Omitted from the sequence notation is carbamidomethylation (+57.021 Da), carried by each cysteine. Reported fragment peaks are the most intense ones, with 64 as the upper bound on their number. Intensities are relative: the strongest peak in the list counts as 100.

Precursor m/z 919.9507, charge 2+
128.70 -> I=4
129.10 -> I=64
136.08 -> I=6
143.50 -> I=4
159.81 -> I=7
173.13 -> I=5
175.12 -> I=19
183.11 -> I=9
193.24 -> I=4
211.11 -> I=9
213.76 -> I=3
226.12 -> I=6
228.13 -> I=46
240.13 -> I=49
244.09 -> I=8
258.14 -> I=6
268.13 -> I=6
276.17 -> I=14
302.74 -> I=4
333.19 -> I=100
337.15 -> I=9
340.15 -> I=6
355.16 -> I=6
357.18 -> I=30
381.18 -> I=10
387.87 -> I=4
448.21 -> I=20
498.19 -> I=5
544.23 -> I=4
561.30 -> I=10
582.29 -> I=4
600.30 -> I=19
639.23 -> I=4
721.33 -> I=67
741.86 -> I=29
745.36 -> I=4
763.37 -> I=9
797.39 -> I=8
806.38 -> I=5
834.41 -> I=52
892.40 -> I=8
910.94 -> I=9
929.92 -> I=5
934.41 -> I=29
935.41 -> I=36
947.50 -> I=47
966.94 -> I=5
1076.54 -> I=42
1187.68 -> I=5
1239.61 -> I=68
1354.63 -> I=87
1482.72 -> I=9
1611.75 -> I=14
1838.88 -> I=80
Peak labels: 175.12 y1, 276.17 y2, 333.19 y3, 448.21 y4, 561.30 y5, 721.33 y6, 834.41 y7, 947.50 y8, 1076.54 y9, 1239.61 y10, 1354.63 y11, 1482.72 y12, 741.86 y12^2, 1611.75 y13, 806.38 y13^2, 228.13 b2, 357.18 b3, 600.30 b5, 763.37 b6, 892.40 b7, 797.39 y13-18^2, 211.11 b2-17, 340.15 b3-17, 582.29 b5-18, 745.36 b6-18, 910.94 parent-18^2, 240.13 int. EK-18, 244.09 int. NE, 258.14 int. EK, 136.08 Y immonium
ID: LNEKDYELLCLDGTR (99%)
Modifications: only the fixed ones
Chemical formula: C78H127N21O28S
Monoisotopic mass: 1837.8880 Da
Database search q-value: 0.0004
From protein: Serotransferrin (TF, P02787)
Observed mass: 1837.887 Da
Specificity: one end was not made by the enzyme

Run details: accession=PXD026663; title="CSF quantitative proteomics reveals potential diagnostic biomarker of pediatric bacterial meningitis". The sample derives from Homo sapiens. CSF 50 ul, RapigestSF denaturation, DTT reduction, IAM alkylation, overnight trypsin digestion, desalting; nanoLC (EASY-nLC 1000) Q Exactive Plus, 120 min gradient, DDA HCD. Sample details: material: cerebrospinal fluid. The protein sample was treated with trypsin for digestion. Processing: isotope clusters collapsed and converted to charge 1; other peaks left as measured.